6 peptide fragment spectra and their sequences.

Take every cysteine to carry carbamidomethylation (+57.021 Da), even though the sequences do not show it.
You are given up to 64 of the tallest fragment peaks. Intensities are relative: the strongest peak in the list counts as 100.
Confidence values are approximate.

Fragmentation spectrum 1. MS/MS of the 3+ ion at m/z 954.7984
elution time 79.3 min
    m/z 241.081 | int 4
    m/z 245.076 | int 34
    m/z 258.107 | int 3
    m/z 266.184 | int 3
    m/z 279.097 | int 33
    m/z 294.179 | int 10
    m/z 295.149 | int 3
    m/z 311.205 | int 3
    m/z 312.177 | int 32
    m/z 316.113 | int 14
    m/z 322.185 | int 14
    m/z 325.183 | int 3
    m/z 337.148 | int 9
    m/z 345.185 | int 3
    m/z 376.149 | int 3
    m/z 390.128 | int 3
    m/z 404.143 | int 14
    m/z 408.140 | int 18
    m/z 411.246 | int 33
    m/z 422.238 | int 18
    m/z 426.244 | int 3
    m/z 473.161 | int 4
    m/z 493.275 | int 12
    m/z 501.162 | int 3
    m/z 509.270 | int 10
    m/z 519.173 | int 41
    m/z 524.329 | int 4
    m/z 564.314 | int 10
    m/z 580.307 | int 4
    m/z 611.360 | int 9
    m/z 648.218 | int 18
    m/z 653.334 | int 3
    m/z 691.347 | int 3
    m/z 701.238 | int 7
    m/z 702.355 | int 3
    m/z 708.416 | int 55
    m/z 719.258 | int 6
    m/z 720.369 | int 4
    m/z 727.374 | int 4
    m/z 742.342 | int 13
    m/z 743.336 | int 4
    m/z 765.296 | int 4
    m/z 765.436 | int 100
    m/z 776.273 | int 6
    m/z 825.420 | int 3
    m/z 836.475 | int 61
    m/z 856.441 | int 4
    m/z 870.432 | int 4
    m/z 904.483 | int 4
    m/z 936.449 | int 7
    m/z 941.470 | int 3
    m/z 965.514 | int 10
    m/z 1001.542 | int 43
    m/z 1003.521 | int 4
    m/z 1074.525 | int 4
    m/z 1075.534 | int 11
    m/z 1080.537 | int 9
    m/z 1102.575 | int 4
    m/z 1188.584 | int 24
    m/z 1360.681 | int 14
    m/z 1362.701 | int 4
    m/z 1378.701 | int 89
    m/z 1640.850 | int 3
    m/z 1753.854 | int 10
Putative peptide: [Carbamyl]-LSTFQQMWISKPEYDEAGPSIVHR
Chance of being right: 0.90
Competing matches: -
Formula: C128H192N34O39S
Monoisotopic mass: 2861.3807 Da
Taxon: Homo sapiens
Annotated peaks: 312.18 = y2 +HR, 411.25 = y3 +V, 524.33 = y4 +I, 611.36 = y5 +S, 708.42 = y6 +P, 765.44 = y7 +G, 836.48 = y8 +A, 965.51 = y9 +E, 1080.54 = y10 +D, 295.15 = y2-17, 258.11 = internal EAG, 316.11 = internal DEA, 390.13 = internal EYD-18, 408.14 = internal EYD

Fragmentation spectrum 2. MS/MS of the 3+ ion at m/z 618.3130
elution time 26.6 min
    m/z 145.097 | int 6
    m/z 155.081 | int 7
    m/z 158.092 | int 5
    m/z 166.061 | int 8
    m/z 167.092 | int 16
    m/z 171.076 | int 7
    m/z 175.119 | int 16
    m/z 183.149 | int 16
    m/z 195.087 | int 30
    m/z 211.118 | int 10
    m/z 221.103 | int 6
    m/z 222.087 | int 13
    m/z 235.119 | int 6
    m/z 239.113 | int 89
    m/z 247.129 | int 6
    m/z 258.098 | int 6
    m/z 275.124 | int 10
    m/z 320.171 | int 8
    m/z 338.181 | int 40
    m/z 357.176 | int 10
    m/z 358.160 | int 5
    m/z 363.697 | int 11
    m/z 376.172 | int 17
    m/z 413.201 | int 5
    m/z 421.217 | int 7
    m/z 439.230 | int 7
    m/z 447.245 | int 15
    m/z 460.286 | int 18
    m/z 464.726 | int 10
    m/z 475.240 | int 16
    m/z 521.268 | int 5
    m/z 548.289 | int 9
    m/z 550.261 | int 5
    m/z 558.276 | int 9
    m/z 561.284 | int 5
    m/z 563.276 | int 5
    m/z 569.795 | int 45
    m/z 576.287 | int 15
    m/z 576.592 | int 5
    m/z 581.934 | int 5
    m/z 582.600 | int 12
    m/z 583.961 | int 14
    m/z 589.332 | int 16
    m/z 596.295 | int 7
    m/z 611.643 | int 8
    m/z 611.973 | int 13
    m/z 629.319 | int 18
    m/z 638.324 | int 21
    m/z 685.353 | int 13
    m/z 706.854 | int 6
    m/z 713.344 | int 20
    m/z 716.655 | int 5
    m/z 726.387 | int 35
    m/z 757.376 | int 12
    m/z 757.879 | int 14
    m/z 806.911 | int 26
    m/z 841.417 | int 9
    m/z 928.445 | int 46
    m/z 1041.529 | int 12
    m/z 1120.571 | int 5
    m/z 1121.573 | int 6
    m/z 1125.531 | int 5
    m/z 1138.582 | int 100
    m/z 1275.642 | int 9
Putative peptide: THVTHHLVSDHEATLR
Chance of being right: 0.95
Competing matches: THVTHHVLSDHEATLR, 0.05
Formula: C79H125N27O25
Monoisotopic mass: 1851.9340 Da
Annotated peaks under the best match: 175.12 = y1 +R, 460.29 = y4 +ATL, 589.33 = y5 +E, 726.39 = y6 +H, 363.70 = y6^2, 841.42 = y7 +D, 928.45 = y8 +S, 464.73 = y8^2, 239.11 = b2 +TH, 338.18 = b3 +V, 439.23 = b4 +T, 576.29 = b5 +H, 713.34 = b6 +H, 357.18 = b6^2, 158.09 = y1-17, 221.10 = b2-18, 320.17 = b3-18, 558.28 = b5-18, 211.12 = a2, 548.29 = a5, 685.35 = a6, 358.16 = internal THH-18, 376.17 = internal THH, 475.24 = internal HVTH

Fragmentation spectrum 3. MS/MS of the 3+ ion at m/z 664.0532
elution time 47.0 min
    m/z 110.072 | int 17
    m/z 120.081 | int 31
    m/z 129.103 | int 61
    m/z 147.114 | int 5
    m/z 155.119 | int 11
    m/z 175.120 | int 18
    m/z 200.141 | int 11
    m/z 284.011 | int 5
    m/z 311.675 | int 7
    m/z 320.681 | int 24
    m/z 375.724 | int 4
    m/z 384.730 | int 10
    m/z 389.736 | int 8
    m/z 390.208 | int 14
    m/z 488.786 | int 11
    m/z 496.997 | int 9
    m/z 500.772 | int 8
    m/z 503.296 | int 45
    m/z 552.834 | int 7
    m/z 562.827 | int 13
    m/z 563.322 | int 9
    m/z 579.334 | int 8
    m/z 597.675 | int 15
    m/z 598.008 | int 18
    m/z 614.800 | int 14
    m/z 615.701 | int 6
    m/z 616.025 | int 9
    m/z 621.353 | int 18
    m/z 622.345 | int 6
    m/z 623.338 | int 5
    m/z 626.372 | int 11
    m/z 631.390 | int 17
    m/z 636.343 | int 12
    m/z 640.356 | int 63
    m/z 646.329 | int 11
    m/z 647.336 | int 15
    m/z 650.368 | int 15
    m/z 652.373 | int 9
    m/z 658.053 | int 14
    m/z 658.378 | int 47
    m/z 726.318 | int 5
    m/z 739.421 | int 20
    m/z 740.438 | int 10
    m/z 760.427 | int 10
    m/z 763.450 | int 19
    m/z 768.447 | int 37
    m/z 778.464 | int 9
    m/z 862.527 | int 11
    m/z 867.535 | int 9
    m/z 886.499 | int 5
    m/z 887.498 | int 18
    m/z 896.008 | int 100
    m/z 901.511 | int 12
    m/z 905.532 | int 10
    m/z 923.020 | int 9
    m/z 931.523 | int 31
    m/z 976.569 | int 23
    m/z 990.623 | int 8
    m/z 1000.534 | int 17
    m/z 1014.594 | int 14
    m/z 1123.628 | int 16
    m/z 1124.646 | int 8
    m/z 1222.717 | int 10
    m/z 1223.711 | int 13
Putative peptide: KAPIRPDIVNFVHTNLR
Chance of being right: 0.99
Competing matches: -
Formula: C90H148N28O23
Monoisotopic mass: 1989.1272 Da
Taxon: Homo sapiens
Annotated peaks: 175.12 = y1 +R, 503.30 = y4 +TNL, 640.36 = y5 +H, 320.68 = y5^2, 739.42 = y6 +V, 886.50 = y7 +F, 1000.53 = y8 +N, 500.77 = y8^2, 896.01 = y15^2, 597.68 = y15^3, 931.52 = y16^2 +A, 621.35 = y16^3, 200.14 = b2 +KA, 778.46 = b7, 389.74 = b7^2, 990.62 = b9 +IV, 552.83 = b10^2 +N, 626.37 = b11^2 +F, 622.35 = y5-18, 623.34 = y5-17, 311.68 = y5-18^2, 887.50 = y15-17^2, 923.02 = y16-17^2, 658.05 = precursor-18^3, 658.38 = precursor-17^3, 110.07 = immonium H, 120.08 = immonium F, 598.01 = y15^3 iso1

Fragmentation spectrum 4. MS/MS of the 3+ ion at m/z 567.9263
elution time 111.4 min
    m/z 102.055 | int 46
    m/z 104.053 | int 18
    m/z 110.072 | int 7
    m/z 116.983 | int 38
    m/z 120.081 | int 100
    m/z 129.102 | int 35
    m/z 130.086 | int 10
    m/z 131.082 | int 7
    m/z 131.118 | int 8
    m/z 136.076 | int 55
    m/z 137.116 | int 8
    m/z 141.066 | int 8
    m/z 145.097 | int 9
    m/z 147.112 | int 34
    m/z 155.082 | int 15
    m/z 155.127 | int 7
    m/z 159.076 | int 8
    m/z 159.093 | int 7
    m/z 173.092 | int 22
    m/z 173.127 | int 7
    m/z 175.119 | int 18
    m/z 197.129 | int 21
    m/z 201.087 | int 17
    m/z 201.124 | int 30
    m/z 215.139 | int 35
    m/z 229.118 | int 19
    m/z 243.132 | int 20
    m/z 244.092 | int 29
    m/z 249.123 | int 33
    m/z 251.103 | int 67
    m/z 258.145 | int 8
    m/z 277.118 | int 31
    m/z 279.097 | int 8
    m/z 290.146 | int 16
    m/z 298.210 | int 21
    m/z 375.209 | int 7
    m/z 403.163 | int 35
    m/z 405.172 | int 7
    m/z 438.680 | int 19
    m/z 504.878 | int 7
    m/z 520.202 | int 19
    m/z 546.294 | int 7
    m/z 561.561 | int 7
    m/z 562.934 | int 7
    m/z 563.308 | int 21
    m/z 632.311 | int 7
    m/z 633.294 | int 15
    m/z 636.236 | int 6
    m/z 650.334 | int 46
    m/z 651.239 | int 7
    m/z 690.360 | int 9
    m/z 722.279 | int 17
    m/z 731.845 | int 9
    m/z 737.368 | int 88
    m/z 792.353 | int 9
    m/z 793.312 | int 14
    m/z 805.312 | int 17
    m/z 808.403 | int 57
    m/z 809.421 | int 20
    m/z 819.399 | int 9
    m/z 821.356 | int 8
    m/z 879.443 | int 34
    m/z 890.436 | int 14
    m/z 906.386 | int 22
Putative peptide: FENEMATAASSSSLEK
Chance of being right: 0.99
Competing matches: -
Formula: C70H112N18O29S
Monoisotopic mass: 1700.7563 Da
Annotated peaks: 147.11 = y1 +K, 563.31 = y5, 650.33 = y6 +S, 737.37 = y7 +S, 808.40 = y8 +A, 879.44 = y9 +A, 277.12 = b2 +FE, 520.20 = b4 +NE, 651.24 = b5 +M, 722.28 = b6 +A, 129.10 = y1-18, 130.09 = y1-17, 258.15 = y2-18, 805.31 = b7-18, 249.12 = a2, 102.06 = immonium E, 104.05 = immonium M, 120.08 = immonium F

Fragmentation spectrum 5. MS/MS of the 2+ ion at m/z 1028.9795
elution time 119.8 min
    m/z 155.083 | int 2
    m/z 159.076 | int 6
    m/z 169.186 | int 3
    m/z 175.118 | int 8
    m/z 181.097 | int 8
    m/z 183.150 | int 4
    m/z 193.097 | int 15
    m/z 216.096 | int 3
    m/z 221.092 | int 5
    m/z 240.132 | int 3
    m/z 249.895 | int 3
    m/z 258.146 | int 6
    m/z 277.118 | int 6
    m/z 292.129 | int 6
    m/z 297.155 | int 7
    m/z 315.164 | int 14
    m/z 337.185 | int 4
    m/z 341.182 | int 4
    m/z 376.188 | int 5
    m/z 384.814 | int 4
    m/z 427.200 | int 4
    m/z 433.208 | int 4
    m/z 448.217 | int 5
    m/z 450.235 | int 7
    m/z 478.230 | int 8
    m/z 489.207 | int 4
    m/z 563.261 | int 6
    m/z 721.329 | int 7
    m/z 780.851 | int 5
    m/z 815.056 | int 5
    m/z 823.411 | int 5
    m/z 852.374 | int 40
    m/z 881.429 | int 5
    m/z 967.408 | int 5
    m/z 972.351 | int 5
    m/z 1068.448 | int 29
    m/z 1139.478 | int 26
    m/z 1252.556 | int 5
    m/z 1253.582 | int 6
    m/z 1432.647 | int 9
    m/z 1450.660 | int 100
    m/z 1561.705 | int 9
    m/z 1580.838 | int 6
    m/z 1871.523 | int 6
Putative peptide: SAVGYQPTLATDMGTMQER at M+1
Chance of being right: 0.90
Competing matches: -
Formula: C85H138N24O31S2
Monoisotopic mass: 2054.9401 Da
Taxon: Homo sapiens
Annotated peaks: 175.12 = y1 +R, 563.26 = y4 +MQE, 721.33 = y6 +GT, 852.37 = y7 +M, 967.41 = y8 +D, 1068.45 = y9 +T, 1139.48 = y10 +A, 1252.56 = y11 +L, 1450.66 = y13 +PT, 159.08 = b2 +SA, 258.15 = b3 +V, 315.16 = b4 +G, 478.23 = b5 +Y, 1432.65 = y13-18, 1561.71 = y14-17, 780.85 = y14-18^2, 240.13 = b3-18, 297.16 = b4-18, 450.24 = a5, 193.10 = internal GY-28, 221.09 = internal GY, 292.13 = internal YQ, 448.22 = internal VGYQ

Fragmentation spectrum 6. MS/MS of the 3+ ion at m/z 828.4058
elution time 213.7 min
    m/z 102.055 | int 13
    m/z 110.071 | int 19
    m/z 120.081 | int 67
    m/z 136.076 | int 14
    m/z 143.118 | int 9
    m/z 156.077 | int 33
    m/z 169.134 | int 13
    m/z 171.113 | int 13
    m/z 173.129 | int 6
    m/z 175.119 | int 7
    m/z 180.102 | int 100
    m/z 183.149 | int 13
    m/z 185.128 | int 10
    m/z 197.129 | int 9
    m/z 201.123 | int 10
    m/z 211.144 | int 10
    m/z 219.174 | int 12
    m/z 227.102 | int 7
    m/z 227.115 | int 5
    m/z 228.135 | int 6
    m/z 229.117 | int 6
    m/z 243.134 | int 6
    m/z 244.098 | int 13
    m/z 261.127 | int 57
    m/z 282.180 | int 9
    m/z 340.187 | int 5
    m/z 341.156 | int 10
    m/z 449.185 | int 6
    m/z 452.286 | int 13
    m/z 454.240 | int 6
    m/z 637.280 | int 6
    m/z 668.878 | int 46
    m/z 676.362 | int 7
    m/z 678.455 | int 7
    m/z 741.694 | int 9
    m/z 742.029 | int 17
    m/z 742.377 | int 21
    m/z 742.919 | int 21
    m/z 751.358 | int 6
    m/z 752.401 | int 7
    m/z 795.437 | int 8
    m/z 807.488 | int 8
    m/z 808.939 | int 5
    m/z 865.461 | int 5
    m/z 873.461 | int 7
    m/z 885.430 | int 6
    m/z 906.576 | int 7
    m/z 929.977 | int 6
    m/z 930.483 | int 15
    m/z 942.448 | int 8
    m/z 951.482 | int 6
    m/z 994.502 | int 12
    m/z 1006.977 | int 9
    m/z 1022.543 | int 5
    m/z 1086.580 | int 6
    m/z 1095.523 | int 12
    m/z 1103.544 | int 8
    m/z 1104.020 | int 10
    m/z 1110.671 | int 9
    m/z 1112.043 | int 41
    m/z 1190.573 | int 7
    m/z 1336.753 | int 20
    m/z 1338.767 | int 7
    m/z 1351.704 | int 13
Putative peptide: IM[Oxidation]PLEDMNEFTTHILEVINAH
Chance of being right: 0.90
Competing matches: -
Formula: C109H171N27O35S2
Monoisotopic mass: 2482.1872 Da
Taxon: Homo sapiens
Annotated peaks: 156.08 = y1 +H, 227.12 = y2 +A, 341.16 = y3 +N, 454.24 = y4 +I, 795.44 = y7 +LEV, 942.45 = y16^2, 1006.98 = y17^2 +E, 1112.04 = y19^2 +PL, 741.69 = y19^3, 261.13 = b2 +IM[Oxidation], 1103.54 = y19-17^2, 197.13 = b2-64, 340.19 = internal PLE, 102.06 = immonium E, 110.07 = immonium H, 120.08 = immonium F, 742.03 = y19^3 iso1

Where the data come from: organism=Homo sapiens. For these spectra the fragmentation method was HCD.